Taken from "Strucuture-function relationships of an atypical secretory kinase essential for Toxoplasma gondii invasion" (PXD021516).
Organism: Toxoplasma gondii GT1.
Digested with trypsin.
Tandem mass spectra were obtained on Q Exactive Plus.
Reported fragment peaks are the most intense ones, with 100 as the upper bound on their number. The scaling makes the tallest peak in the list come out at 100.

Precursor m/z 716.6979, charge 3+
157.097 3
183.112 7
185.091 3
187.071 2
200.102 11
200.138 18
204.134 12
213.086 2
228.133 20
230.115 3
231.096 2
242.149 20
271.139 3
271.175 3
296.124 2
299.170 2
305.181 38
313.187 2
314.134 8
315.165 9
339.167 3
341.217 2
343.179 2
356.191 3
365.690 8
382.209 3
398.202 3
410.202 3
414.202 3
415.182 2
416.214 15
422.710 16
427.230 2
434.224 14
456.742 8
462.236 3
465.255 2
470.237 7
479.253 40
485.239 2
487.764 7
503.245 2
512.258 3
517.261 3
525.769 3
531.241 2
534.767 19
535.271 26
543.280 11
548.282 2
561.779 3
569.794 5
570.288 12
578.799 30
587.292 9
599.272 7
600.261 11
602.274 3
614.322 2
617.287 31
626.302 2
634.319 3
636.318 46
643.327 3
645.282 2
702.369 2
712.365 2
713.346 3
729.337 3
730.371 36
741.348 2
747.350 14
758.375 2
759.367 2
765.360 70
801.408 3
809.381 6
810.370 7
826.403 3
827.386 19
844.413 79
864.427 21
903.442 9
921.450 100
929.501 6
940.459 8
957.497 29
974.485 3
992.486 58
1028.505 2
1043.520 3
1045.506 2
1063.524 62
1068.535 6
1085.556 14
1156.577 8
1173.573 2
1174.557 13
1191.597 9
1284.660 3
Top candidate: KADTSNLNLQAAGVETTETGK, 0.99
Elemental formula: C88H150N26O36
Theoretical neutral mass: 2147.0706 Da
Error: +0.6 ppm
Share of listed intensity explained: 88%
Backbone bonds with an ion: 18 of 20
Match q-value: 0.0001
Protein's organism: Toxoplasma gondii
Residues the ladder does not order: K1-A2, G20-K21
Ions assigned: 157.10 [GV internal] | 183.11 [b_2-NH3+] | 187.07 [AD internal] | 200.10 [QA internal] | 200.14 [b_2+] | 204.13 [y_2+] | 213.09 [ET-H2O internal] | 228.13 [NL internal] | 231.10 [ET internal] | 242.15 [LQ internal] | 271.14 [QAA internal] | 299.17 [AAGV internal] | 305.18 [y_3+] | 313.19 [LQA internal] | 315.17 [b_3+] | 341.22 [LNL internal] | 356.19 [NLQ internal] | 365.69 [b_7++] | 398.20 [b_4-H2O+] | 416.21 [b_4+] | 422.71 [b_8++] | 427.23 [NLQA internal] | 434.22 [y_4+] | 479.25 [b_9++] | 485.24 [b_5-H2O+] | 503.25 [b_5+] | 517.26 [y_5-H2O+] | 534.77 [b_10-NH3++] | 535.27 [y_5+] | 543.28 [b_10++] | 569.79 [b_11-H2O++] | 570.29 [b_11-NH3++] | 578.80 [b_11++] | 587.29 [y_12-H2O++] | 599.27 [b_6-H2O+] | 600.26 [b_6-NH3+] | 614.32 [b_12++] | 617.29 [b_6+] | 634.32 [b_13-NH3++] | 636.32 [y_6+] | 712.37 [b_7-H2O+] | 713.35 [b_7-NH3+] | 730.37 [b_7+] | 747.35 [y_7-H2O+] | 765.36 [y_7+] | 826.40 [b_8-H2O+] | 827.39 [b_8-NH3+] | 844.41 [b_8+] | 864.43 [y_8+] | 903.44 [y_9-H2O+] | 921.45 [y_9+] | 929.50 [a_9+] | 957.50 [b_9+] | 974.49 [y_10-H2O+] | 992.49 [y_10+] | 1045.51 [y_11-H2O+] | 1063.52 [y_11+] | 1068.54 [b_10-NH3+] | 1085.56 [b_10+] | 1173.57 [y_12-H2O+] | 1174.56 [y_12-NH3+] | 1284.66 [b_13+]